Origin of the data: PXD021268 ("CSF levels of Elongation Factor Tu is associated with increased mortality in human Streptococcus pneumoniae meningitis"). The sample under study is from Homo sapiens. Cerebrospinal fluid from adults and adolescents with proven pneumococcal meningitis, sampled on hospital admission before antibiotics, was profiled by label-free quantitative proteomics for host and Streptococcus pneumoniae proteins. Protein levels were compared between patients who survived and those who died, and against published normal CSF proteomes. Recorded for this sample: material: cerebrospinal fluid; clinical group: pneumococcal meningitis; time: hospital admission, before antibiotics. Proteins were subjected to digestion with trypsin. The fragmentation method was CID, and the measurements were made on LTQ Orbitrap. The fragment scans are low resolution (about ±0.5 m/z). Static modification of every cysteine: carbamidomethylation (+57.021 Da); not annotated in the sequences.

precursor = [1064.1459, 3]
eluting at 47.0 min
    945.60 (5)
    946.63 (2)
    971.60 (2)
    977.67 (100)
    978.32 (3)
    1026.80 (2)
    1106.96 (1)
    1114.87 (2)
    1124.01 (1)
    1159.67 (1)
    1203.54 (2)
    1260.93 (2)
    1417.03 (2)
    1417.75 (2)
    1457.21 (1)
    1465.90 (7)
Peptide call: unknown
Precursor neutral mass: 3189.416 Da